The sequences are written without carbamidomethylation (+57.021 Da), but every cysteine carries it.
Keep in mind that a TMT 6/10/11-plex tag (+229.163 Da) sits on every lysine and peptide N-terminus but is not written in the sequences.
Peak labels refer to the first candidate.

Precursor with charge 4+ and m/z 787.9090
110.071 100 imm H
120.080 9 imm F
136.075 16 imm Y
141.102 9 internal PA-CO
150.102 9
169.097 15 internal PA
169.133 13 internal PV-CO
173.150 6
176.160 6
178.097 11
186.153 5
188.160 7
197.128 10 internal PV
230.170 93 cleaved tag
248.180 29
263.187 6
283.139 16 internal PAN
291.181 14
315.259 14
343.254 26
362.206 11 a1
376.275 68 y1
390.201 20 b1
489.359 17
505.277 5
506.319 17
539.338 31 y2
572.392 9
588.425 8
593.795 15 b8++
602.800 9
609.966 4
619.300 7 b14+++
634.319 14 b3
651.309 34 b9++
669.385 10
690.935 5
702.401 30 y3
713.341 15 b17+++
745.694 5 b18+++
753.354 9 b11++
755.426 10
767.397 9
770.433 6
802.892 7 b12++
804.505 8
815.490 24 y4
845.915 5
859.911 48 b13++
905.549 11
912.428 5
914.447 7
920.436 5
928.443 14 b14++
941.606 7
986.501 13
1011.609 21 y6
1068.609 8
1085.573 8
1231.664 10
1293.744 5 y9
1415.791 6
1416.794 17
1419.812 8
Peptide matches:
1. CPFPSRPDN[+0.9840]GFVNHPANPVLYYK, probability 98%
PTMs: deamidation on N9
Explained intensity: 65%
Bond coverage: 14 of 22
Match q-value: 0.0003
Organism: Bos taurus
Observed mass: 3147.607 Da
Order not fixed by the main ion series: P2-F3, P4-D8, G10-F11, P15-N17

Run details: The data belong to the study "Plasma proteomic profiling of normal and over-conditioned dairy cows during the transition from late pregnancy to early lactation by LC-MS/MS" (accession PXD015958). Taxonomy: Bos taurus. The sample: strain: Holstein; material: blood plasma. Digest: trypsin. Analysis was carried out on Q Exactive Plus.